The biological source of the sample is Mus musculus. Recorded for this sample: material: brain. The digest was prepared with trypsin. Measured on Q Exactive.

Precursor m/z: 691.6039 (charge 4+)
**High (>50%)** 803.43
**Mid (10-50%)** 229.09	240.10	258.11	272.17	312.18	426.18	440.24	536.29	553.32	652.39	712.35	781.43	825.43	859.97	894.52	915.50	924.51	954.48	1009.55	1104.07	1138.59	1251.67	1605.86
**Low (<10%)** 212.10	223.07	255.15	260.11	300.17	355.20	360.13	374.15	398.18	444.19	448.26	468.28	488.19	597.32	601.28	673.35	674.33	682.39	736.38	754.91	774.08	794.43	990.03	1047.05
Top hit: EQWLNNMQIPEKLEDLEVIQHR at M+1 0.40; alternatively EQWLNNMQ[+0.9840]IPEKLEDLEVIQHR 0.35; alternatively EQWLNN[+0.9840]MQIPEKLEDLEVIQHR 0.10
Source protein: Spectrin beta chain, non-erythrocytic 1 (Sptbn1, Q62261); Location: 869-890; Organism: Mus musculus
Assigned peaks under the best match:
229.09  NN internal
240.10  b2-H2O
258.11  b2
260.11  MQ internal
272.17  WL-CO internal
300.17  WL internal
312.18  y2
355.20  PEK internal
360.13  NNM internal
374.15  NMQ internal
426.18  b3-H2O
440.24  y3
444.19  b3
468.28  IPEK internal
536.29  y4-NH3
553.32  y4
597.32  PEKLE internal
652.39  y5
712.35  PEKLED internal
754.91  y12++
781.43  y6
794.43  y13-H2O++
803.43  y13++
859.97  y14++
894.52  y7
915.50  y15-NH3++
1009.55  y8
1138.59  y9
1251.67  y10
1605.86  y13